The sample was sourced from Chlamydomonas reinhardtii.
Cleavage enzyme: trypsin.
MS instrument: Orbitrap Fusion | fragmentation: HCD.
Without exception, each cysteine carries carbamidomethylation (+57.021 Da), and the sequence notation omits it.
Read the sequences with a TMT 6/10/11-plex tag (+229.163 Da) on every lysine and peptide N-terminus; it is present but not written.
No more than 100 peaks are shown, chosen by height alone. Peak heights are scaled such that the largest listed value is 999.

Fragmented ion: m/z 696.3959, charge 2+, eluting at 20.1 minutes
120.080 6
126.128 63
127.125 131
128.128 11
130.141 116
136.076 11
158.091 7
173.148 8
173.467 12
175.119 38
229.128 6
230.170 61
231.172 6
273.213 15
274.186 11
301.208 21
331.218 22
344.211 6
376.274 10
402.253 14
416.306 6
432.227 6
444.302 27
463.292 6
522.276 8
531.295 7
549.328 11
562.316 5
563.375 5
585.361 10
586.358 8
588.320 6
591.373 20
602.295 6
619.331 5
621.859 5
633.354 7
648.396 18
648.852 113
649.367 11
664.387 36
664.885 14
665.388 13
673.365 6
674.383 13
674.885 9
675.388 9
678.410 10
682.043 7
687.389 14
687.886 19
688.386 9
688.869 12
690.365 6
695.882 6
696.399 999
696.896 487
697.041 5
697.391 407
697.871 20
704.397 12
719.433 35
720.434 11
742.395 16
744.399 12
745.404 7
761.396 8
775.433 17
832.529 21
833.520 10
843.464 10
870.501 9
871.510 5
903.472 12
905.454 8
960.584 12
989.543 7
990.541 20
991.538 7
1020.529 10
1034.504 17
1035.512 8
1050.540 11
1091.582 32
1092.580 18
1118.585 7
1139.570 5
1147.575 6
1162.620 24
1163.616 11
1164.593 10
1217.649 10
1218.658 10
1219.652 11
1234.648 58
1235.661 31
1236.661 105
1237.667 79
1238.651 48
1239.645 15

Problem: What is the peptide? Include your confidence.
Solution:
* ATFVALQQER (99%)

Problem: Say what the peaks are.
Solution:
696.399	precursor(2+)
696.896	precursor(2+) 13C
127.125	reporter
130.141	reporter
126.128	reporter
230.170	tag ion
175.119	y1
719.433	b5
1091.582	y9
832.529	b6
301.208	b1
990.541	y8
687.886	precursor-NH3(2+)
648.396	b4
1092.580	y9 13C
273.213	a1
402.253	b2
687.389	precursor-H2O(2+)
744.399	y6
960.584	b7
128.128	reporter
1219.652	b9 13C2
720.434	b5 13C
549.328	b3
1218.658	b9 13C
843.464	y7
1217.649	b9
688.386	precursor-NH3(2+) 13C
158.091	y1-NH3
991.538	y8 13C
745.404	y6 13C
120.080	F immonium
432.227	y3
673.365	y5
231.172	tag ion 13C

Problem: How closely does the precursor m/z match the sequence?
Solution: The theoretical m/z is 696.3959, which gives an error of +0.1 ppm.

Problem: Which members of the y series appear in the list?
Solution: y1, y3, y5, y6, y7, y8 and y9.